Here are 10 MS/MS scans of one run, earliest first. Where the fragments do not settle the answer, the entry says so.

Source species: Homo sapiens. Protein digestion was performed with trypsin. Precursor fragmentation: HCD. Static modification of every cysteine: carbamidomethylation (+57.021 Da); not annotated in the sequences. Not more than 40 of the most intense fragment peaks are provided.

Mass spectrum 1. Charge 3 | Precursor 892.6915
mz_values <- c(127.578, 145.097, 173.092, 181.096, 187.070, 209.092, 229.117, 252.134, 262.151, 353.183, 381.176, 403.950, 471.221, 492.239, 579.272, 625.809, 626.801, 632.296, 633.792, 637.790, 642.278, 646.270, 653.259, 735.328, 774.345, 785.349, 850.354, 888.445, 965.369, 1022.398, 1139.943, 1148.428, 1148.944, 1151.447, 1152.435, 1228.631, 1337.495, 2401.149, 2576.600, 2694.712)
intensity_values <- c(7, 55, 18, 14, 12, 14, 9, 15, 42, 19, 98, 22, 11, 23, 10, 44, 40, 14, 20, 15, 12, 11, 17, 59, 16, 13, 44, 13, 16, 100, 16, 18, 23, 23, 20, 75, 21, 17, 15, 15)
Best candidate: (pyro)-QPATPTAAESSEGEGEEGDDGGETESR (90%)
Chemical formula: C104H158N30O53 | Error: -2.4 ppm | Protein match: ATPase WRNIP1 (WRNIP1, Q96S55)
Explained peaks: 1022.398 -> y10, 381.176 -> b4, 735.328 -> y7, 145.097 -> internal AT-CO, 850.354 -> y8, 262.151 -> y2, 492.239 -> y4, 1151.447 -> y11, 1337.495 -> y13, 353.183 -> a4, 173.092 -> internal AT, 965.369 -> y9, 1139.943 -> y23-NH3++, 252.134 -> a3, 209.092 -> b2, 181.096 -> a2, 632.296 -> b7-H2O, 187.070 -> internal EG, 579.272 -> b6

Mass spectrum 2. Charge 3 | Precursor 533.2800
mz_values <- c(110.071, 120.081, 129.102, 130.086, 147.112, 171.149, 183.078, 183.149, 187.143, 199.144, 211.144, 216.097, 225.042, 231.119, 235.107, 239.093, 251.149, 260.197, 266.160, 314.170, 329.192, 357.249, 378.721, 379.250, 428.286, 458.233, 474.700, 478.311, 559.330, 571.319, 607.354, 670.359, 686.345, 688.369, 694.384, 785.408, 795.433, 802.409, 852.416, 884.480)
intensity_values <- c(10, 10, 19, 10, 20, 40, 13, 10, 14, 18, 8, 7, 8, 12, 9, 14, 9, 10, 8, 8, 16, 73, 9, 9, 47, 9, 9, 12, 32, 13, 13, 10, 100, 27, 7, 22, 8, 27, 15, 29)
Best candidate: KHLVESTN(deam)EMAPLK (60%) / KHLVESTNEMAPLK selected as M+1 (40%)
The 1 Da shift has two readings: isotope or deamidation.
Protein match: UDP-glucose:glycoprotein glucosyltransferase 1 (UGGT1, Q9NYU2)
Explained peaks (first sequence): 357.249 -> y3, 428.286 -> y4, 559.330 -> y5, 688.369 -> y6, 147.112 -> y1, 129.102 -> y1-H2O, 607.354 -> b5, 478.311 -> b4, 130.086 -> y1-NH3, 110.071 -> imm(H), 260.197 -> y2, 670.359 -> y6-H2O, 266.160 -> b2, 795.433 -> b7, 694.384 -> b6

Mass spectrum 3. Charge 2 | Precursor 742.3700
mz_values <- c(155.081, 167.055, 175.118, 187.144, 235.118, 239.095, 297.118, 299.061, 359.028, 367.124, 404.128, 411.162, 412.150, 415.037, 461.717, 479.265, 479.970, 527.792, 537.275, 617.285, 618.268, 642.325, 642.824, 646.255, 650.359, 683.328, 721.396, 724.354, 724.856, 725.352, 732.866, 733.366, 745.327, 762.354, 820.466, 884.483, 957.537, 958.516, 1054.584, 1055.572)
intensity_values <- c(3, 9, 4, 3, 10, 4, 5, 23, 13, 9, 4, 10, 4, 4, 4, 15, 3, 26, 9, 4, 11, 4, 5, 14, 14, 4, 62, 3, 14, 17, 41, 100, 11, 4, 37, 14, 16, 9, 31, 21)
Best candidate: QADNPHVALYQAR selected as M+1 (90%)
Chemical formula: C64H99N21O20 | Protein match: Hypoxia up-regulated protein 1 (HYOU1, Q9Y4L1)
Explained peaks: 733.366 -> prec-NH3++, 721.396 -> y6, 732.866 -> prec-H2O++, 820.466 -> y7, 1054.584 -> y9, 527.792 -> y9++, 479.265 -> y8++, 646.255 -> b6-NH3, 650.359 -> y5, 745.327 -> b7-NH3, 235.118 -> internal PH, 411.162 -> b4-H2O, 537.275 -> y4, 642.824 -> y11++ 13C, 297.118 -> b3-H2O, 175.118 -> y1, 762.354 -> b7, 412.150 -> b4-NH3, 642.325 -> y11++

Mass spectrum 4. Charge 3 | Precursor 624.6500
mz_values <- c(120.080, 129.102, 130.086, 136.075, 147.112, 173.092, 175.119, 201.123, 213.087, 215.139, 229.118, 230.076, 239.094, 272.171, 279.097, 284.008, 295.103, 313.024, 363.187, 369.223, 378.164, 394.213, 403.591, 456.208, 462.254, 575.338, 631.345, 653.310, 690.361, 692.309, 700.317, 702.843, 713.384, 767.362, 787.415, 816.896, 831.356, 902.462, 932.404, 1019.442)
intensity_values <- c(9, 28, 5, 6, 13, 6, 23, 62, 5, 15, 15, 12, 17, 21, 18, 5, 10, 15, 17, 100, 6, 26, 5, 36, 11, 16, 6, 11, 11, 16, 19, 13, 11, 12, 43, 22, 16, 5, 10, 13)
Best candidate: DINKLEEQNPDIVSEK selected as M+1 (90%)
Chemical formula: C79H131N21O31 | Protein match: Tyrosine-protein kinase JAK1 (JAK1, P23458)
Explained peaks: 201.123 -> a2, 787.415 -> y7, 129.102 -> y1-H2O, 394.213 -> y7++, 363.187 -> y3, 575.338 -> y5, 229.118 -> b2, 147.112 -> y1, 713.384 -> b6, 462.254 -> y4, 690.361 -> y6, 173.092 -> y3-H2O++, 130.086 -> y1-NH3

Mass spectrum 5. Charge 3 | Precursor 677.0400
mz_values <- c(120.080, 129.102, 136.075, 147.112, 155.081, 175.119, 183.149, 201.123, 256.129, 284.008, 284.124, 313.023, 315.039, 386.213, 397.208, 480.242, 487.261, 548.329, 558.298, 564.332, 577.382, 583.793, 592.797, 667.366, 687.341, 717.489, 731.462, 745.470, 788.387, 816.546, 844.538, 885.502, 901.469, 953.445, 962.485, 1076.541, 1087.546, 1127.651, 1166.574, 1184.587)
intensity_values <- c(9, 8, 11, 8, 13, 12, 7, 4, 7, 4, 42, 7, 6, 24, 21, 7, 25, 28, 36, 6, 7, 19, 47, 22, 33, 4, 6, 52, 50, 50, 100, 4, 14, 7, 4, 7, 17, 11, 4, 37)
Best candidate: LPRPLPAVPGELTEATPNR selected as M+1 (90%)
Chemical formula: C90H150N26O27 | Protein match: Alpha-N-acetylglucosaminidase (NAGLU, P54802)
Explained peaks: 844.538 -> b8, 745.470 -> b7, 816.546 -> a8, 788.387 -> y7, 592.797 -> y11++, 284.124 -> internal PGE, 1184.587 -> y11, 558.298 -> y5, 687.341 -> y6, 487.261 -> y4, 386.213 -> y3, 397.208 -> internal PGEL, 583.793 -> y11-H2O++, 901.469 -> y8, 155.081 -> internal PG, 175.119 -> y1, 1127.651 -> b11, 577.382 -> b5, 183.149 -> a2, 564.332 -> b11++, 1166.574 -> y11-H2O

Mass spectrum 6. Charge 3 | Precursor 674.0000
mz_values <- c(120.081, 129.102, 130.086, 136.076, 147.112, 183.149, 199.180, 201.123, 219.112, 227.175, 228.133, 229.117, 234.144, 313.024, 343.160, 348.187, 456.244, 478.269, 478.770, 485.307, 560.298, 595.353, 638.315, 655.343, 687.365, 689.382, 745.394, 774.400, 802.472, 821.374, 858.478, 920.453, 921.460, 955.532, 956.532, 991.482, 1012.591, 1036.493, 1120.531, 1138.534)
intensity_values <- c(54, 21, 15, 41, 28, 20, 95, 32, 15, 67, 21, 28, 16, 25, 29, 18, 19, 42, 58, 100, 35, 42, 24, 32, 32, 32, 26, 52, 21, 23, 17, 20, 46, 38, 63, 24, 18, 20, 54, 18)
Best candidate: VENLQAVQ(deam)TDFSSDPLQK (80%) / VENLQAVQTDFSSDPLQK selected as M+1 (15%)
Protein match: Guanine nucleotide-exchange factor SEC12 (PREB, Q9HCU5)
Explained peaks (first sequence): 485.307 -> y4, 120.081 -> imm(F), 774.400 -> y7, 921.460 -> y8, 201.123 -> a2, 655.343 -> b6, 687.365 -> y6, 343.160 -> b3, 229.117 -> b2, 147.112 -> y1, 638.315 -> b6-NH3, 228.133 -> internal NL, 129.102 -> y1-H2O, 1036.493 -> y9, 456.244 -> b4, 130.086 -> y1-NH3

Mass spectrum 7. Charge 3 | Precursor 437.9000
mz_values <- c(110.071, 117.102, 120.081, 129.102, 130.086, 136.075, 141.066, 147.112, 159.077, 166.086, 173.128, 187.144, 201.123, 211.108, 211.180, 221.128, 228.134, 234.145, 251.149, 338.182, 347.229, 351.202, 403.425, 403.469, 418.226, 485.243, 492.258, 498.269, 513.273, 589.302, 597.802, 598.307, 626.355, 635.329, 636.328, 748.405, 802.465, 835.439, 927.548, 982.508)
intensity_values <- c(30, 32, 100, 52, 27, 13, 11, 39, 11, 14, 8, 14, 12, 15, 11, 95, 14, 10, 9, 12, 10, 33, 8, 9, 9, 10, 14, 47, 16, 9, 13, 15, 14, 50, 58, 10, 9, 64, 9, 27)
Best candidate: VQTFSIHFGFK selected as M+1 (90%)
Chemical formula: C64H91N15O15 | Protein match: Cell division control protein 45 homolog (CDC45, O75419)
Explained peaks: 120.081 -> imm(F), 835.439 -> y7, 636.328 -> y5 13C, 129.102 -> y1-H2O, 635.329 -> y5, 498.269 -> y4, 147.112 -> y1, 351.202 -> y3, 110.071 -> imm(H), 130.086 -> y1-NH3, 982.508 -> y8, 598.307 -> y10-NH3++ 13C, 211.108 -> b2-NH3, 228.134 -> b2, 597.802 -> y10-NH3++, 338.182 -> internal SIH, 201.123 -> internal SI, 748.405 -> y6, 418.226 -> y7++, 251.149 -> internal IH, 173.128 -> internal SI-CO

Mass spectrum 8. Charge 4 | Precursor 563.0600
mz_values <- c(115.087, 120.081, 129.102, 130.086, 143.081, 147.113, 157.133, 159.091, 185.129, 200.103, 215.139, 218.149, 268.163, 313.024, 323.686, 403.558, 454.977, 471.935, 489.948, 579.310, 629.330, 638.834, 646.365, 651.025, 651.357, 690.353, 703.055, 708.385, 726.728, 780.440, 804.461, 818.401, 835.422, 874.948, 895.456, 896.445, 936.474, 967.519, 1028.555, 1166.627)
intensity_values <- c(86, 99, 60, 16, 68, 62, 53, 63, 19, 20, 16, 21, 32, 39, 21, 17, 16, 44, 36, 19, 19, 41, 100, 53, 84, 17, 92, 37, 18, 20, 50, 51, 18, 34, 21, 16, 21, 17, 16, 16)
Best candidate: AAGVGDRPVVWISHSMGGLLVK (90%)
Chemical formula: C101H165N29O27S | Error: -1.8 ppm | Protein match: Protein SERAC1 (SERAC1, Q96JX3)
Explained peaks: 703.055 -> y20+++, 115.087 -> a2, 651.357 -> y18+++ 13C, 143.081 -> b2, 159.091 -> imm(W), 147.113 -> y1, 129.102 -> y1-H2O, 651.025 -> y18+++, 804.461 -> y8, 200.103 -> b3, 726.728 -> y21+++, 967.519 -> y18-NH3++, 130.086 -> y1-NH3, 1028.555 -> y10

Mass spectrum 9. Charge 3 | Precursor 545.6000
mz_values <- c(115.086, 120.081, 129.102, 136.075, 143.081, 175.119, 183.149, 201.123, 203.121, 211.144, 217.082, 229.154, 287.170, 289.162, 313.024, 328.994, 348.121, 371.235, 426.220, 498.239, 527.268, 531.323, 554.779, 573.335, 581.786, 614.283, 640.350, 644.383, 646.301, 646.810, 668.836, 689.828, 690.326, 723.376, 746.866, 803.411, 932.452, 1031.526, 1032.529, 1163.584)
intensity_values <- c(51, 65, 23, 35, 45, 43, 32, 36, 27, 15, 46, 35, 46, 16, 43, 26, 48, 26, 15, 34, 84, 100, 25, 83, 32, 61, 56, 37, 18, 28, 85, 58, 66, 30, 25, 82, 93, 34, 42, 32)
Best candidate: AALSEMVEYITHNR selected as M+1 (85%)
Chemical formula: C70H112N20O23S | Protein match: Serine/threonine-protein phosphatase 2A 56 kDa regulatory subunit gamma isoform (PPP2R5C, Q13362)
Explained peaks: 932.452 -> y7, 527.268 -> y4, 803.411 -> y6, 690.326 -> y11++ 13C, 689.828 -> y11++, 640.350 -> y5, 115.086 -> a2, 348.121 -> internal SEM, 143.081 -> b2, 175.119 -> y1, 1032.529 -> y8 13C, 136.075 -> imm(Y), 1031.526 -> y8, 581.786 -> y9++, 646.301 -> y10++, 289.162 -> y2, 426.220 -> y3

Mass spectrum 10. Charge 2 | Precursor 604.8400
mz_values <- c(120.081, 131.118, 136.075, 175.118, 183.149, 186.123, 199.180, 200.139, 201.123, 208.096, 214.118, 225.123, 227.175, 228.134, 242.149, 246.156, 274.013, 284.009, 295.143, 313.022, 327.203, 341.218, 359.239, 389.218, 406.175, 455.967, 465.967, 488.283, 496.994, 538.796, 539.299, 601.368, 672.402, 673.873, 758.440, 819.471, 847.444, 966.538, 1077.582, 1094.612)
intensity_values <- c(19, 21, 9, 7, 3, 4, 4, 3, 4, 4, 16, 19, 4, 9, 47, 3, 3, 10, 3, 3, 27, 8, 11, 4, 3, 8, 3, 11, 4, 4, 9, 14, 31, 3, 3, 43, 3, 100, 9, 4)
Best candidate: IQFFAIEIAR selected as M+1 (90%)
Chemical formula: C58H90N14O14 | Protein match: Protein PBDC1 (PBDC1, Q9BVG4)
Explained peaks: 966.538 -> y8, 242.149 -> b2, 819.471 -> y7, 672.402 -> y6, 120.081 -> imm(F), 225.123 -> b2-NH3, 601.368 -> y5, 359.239 -> y3, 488.283 -> y4, 539.299 -> y9-H2O++ 13C, 175.118 -> y1, 538.796 -> y9-H2O++, 389.218 -> b3, 295.143 -> internal FF, 246.156 -> y2